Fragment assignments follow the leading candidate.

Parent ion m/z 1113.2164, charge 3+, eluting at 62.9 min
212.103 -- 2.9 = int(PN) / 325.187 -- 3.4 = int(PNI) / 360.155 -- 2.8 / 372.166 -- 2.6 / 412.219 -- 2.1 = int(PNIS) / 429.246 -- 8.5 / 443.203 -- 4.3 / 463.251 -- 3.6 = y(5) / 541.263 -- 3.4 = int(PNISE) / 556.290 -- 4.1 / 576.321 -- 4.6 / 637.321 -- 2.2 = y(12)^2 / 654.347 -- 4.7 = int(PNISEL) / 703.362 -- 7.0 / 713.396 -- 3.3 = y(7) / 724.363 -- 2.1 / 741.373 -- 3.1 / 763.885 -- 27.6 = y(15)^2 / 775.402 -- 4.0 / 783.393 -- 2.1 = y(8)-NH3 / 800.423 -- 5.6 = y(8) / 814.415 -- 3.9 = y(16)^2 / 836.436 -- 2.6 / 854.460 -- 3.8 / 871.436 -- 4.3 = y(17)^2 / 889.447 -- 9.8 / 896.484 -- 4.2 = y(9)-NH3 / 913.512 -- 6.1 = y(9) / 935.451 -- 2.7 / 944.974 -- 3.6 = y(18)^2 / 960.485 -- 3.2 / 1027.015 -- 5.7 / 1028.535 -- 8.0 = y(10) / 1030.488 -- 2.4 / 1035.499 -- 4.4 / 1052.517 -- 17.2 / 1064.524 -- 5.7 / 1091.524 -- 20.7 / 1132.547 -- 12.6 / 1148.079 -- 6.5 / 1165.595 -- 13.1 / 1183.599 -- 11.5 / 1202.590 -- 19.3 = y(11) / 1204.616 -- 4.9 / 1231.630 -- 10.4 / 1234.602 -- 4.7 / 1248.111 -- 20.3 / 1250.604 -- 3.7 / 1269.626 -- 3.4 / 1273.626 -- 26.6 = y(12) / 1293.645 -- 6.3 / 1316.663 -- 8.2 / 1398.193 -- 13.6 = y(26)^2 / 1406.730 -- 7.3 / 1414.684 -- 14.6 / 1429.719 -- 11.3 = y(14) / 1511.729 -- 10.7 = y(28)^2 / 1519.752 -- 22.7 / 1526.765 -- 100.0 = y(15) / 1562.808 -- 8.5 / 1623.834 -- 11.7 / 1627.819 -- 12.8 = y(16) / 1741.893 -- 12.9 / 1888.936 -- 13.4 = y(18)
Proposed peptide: AFPNISELSLYDVFNTPGVAC(+71.04)DLSHISTGAK
ID confidence: low

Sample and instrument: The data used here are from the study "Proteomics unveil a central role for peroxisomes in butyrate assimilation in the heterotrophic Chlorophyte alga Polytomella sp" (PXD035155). organism=Polytomella sp. SAG 198.80. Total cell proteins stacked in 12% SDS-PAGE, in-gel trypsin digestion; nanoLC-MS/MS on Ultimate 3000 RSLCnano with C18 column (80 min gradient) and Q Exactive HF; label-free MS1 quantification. Sample details: strain: SAG 198.80; material: cells; medium: HBP medium with butyrate (1 gC/L); time: exponential growth phase. The sample was digested using trypsin. Run on Q Exactive HF.